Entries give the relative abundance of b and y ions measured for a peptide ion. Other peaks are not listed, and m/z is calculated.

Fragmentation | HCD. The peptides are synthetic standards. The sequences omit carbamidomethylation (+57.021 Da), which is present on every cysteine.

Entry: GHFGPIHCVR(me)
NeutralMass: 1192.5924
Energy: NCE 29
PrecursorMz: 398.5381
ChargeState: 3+
ions:
  - [189.135, 230, "y1"]
  - [195.088, 899, "b2"]
  - [248.619, 10, "b5++"]
  - [288.203, 150, "y2"]
  - [293.150, 699, "y4++"]
  - [342.156, 170, "b3"]
  - [349.692, 50, "y5++"]
  - [373.690, 10, "b7++"]
  - [398.218, 390, "y6++"]
  - [399.178, 210, "b4"]
  - [426.729, 559, "y7++"]
  - [448.234, 939, "y3"]
  - [496.230, 70, "b5"]
  - [500.263, 320, "y8++"]
  - [585.293, 999, "y4"]
  - [609.314, 140, "b6"]
  - [698.377, 210, "y5"]
  - [795.429, 80, "y6"]
  - [852.451, 70, "y7"]

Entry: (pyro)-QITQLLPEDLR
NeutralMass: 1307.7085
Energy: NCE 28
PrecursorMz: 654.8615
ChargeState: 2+
ions:
  - [175.119, 20, "y1"]
  - [225.123, 10, "b2"]
  - [288.203, 130, "y2"]
  - [315.166, 30, "y5++"]
  - [326.171, 90, "b3"]
  - [403.230, 20, "y3"]
  - [454.230, 420, "b4"]
  - [532.273, 10, "y4"]
  - [567.314, 330, "b5"]
  - [629.325, 999, "y5"]
  - [680.398, 20, "b6"]
  - [742.409, 310, "y6"]
  - [855.493, 130, "y7"]
  - [983.552, 20, "y8"]

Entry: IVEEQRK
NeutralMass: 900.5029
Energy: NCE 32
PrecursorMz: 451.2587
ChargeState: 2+
ions:
  - [147.113, 60, "y1"]
  - [213.160, 180, "b2"]
  - [303.214, 20, "y2"]
  - [342.202, 20, "b3"]
  - [345.182, 70, "y5++"]
  - [394.717, 200, "y6++"]
  - [431.272, 150, "y3"]
  - [560.315, 190, "y4"]
  - [689.358, 999, "y5"]
  - [788.426, 330, "y6"]

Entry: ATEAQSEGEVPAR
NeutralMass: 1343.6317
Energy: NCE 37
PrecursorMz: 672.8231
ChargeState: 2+
ions:
  - [173.092, 260, "b2"]
  - [175.119, 210, "y1"]
  - [246.156, 30, "y2"]
  - [302.135, 240, "b3"]
  - [343.209, 689, "y3"]
  - [373.172, 120, "b4"]
  - [442.277, 390, "y4"]
  - [501.230, 20, "b5"]
  - [571.320, 70, "y5"]
  - [628.341, 669, "y6"]
  - [757.384, 340, "y7"]
  - [844.416, 999, "y8"]
  - [972.474, 380, "y9"]
  - [1043.512, 350, "y10"]
  - [1172.554, 120, "y11"]

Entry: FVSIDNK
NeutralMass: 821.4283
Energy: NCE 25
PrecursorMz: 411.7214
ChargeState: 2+
ions:
  - [147.113, 10, "y1"]
  - [247.144, 190, "b2"]
  - [261.156, 150, "y2"]
  - [334.176, 20, "b3"]
  - [376.183, 100, "y3"]
  - [489.267, 40, "y4"]
  - [576.299, 999, "y5"]
  - [675.367, 120, "y6"]

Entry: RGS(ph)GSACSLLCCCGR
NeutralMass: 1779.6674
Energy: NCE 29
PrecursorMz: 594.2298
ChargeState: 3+
ions:
  - [175.119, 80, "y1"]
  - [232.140, 70, "y2"]
  - [356.620, 200, "y5++"]
  - [392.171, 80, "y3"]
  - [413.162, 90, "y6++"]
  - [552.202, 340, "y4"]
  - [596.219, 70, "b6"]
  - [712.232, 909, "y5"]
  - [756.249, 80, "b7"]
  - [825.316, 999, "y6"]
  - [843.281, 160, "b8"]
  - [956.366, 100, "b9"]
  - [1025.432, 110, "y8"]
  - [1069.450, 50, "b10"]

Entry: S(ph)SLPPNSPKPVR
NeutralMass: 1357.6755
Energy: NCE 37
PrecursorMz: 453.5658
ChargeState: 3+
ions:
  - [175.119, 350, "y1"]
  - [186.124, 20, "y3++"]
  - [255.038, 30, "b2"]
  - [274.187, 20, "y2"]
  - [298.698, 40, "y5++"]
  - [342.214, 80, "y6++"]
  - [371.240, 270, "y3"]
  - [399.235, 90, "y7++"]
  - [447.761, 759, "y8++"]
  - [496.288, 999, "y9++"]
  - [499.335, 60, "y4"]
  - [596.388, 390, "y5"]
  - [683.420, 230, "y6"]
  - [797.463, 270, "y7"]
  - [894.516, 579, "y8"]
  - [991.568, 30, "y9"]

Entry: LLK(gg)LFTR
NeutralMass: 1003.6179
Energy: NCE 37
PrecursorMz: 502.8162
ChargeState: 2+
ions:
  - [175.119, 170, "y1"]
  - [227.175, 60, "b2"]
  - [276.167, 120, "y2"]
  - [389.732, 60, "y5++"]
  - [423.235, 360, "y3"]
  - [446.274, 100, "y6++"]
  - [469.313, 160, "b3"]
  - [536.319, 829, "y4"]
  - [778.457, 999, "y5"]
  - [891.541, 340, "y6"]

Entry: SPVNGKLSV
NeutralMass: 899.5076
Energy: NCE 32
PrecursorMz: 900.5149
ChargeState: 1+
ions:
  - [185.092, 144, "b2"]
  - [284.160, 178, "b3"]
  - [398.203, 266, "b4"]
  - [446.297, 189, "y4"]
  - [455.225, 278, "b5"]
  - [503.319, 211, "y5"]
  - [583.320, 744, "b6"]
  - [617.362, 233, "y6"]
  - [696.404, 999, "b7"]

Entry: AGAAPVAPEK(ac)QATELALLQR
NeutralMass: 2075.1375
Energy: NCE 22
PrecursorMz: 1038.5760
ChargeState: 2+
ions:
  - [175.119, 30, "y1"]
  - [200.103, 20, "b3"]
  - [271.140, 80, "b4"]
  - [303.178, 70, "y2"]
  - [416.262, 100, "y3"]
  - [467.261, 190, "b6"]
  - [529.346, 60, "y4"]
  - [538.298, 480, "b7"]
  - [600.383, 60, "y5"]
  - [713.467, 10, "y6"]
  - [764.394, 10, "b9"]
  - [769.930, 130, "y13++"]
  - [805.449, 140, "y14++"]
  - [842.509, 20, "y7"]
  - [903.510, 999, "y16++"]
  - [934.499, 20, "b10"]
  - [939.028, 140, "y17++"]
  - [943.557, 40, "y8"]
  - [974.547, 20, "y18++"]
  - [1014.594, 40, "y9"]
  - [1062.558, 20, "b11"]
  - [1142.653, 40, "y10"]
  - [1312.758, 20, "y11"]
  - [1363.685, 10, "b14"]
  - [1476.769, 50, "b15"]
  - [1538.854, 609, "y13"]
  - [1547.806, 10, "b16"]
  - [1609.891, 180, "y14"]
  - [1660.891, 50, "b17"]
  - [1773.974, 20, "b18"]
  - [1806.012, 60, "y16"]

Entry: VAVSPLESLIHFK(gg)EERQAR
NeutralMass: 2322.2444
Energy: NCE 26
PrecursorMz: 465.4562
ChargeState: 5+
ions:
  - [171.113, 140, "b2"]
  - [175.119, 40, "y1"]
  - [270.181, 120, "b3"]
  - [330.183, 60, "y5++"]
  - [357.213, 180, "b4"]
  - [438.894, 110, "y9+++"]
  - [454.266, 410, "b5"]
  - [476.588, 200, "y10+++"]
  - [514.283, 150, "y11+++"]
  - [515.773, 60, "y7++"]
  - [543.294, 919, "y12+++"]
  - [567.350, 80, "b6"]
  - [586.308, 999, "y13+++"]
  - [589.307, 180, "y8++"]
  - [624.003, 50, "y14+++"]
  - [656.353, 100, "y15+++"]
  - [657.837, 470, "y9++"]
  - [714.379, 210, "y10++"]
  - [770.921, 40, "y11++"]
  - [814.437, 50, "y12++"]